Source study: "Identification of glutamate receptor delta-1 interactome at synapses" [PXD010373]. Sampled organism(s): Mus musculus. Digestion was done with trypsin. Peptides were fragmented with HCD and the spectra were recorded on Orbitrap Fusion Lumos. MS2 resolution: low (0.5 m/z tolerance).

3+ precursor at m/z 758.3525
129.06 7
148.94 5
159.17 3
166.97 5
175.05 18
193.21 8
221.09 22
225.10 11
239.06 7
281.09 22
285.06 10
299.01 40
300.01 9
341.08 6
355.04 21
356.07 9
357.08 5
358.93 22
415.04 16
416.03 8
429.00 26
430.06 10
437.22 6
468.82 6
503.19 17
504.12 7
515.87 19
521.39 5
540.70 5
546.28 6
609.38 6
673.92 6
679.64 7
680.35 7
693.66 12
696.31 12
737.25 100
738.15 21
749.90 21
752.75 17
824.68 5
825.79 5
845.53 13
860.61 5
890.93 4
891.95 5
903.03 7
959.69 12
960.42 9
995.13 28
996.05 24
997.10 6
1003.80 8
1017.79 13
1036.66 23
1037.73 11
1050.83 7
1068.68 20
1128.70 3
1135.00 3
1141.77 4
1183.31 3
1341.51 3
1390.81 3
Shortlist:
#1 HM[Oxidation]ALDMGNEIDTQNRQIDR 99%
PTMs: oxidation on M2; Formula: C90H149N31O34S2; Calculated mass: 2272.0325 Da; Mass error: +1.4 ppm; Share of listed intensity explained: 31%; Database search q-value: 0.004; Species: Mus musculus; Stretches of unproven order: M6-D11, T12-Q13, N14-D18
Peak annotations:
129.06 7 ?
148.94 5 ?
159.17 3 ?
166.97 5 ?
175.05 18 y1+
193.21 8 ?
221.09 22 ?
225.10 11 ?
239.06 7 ?
281.09 22 ?
285.06 10 b2+
299.01 40 ?
300.01 9 ?
341.08 6 ?
355.04 21 ?
356.07 9 ?
357.08 5 ?
358.93 22 ?
415.04 16 ?
416.03 8 ?
429.00 26 ?
430.06 10 ?
437.22 6 ?
468.82 6 ?
503.19 17 ?
504.12 7 ?
515.87 19 y8++
521.39 5 ?
540.70 5 ?
546.28 6 ?
609.38 6 ?
673.92 6 ?
679.64 7 ?
680.35 7 ?
693.66 12 ?
696.31 12 ?
737.25 100 b13++
738.15 21 ?
749.90 21 ?
752.75 17 precursor-H2O+++
824.68 5 ?
825.79 5 ?
845.53 13 y14++
860.61 5 ?
890.93 4 ?
891.95 5 ?
903.03 7 y15++
959.69 12 y16++
960.42 9 ?
995.13 28 y17++
996.05 24 ?
997.10 6 ?
1003.80 8 ?
1017.79 13 ?
1036.66 23 ?
1037.73 11 ?
1050.83 7 ?
1068.68 20 y18++
1128.70 3 ?
1135.00 3 ?
1141.77 4 ?
1183.31 3 ?
1341.51 3 ?
1390.81 3 ?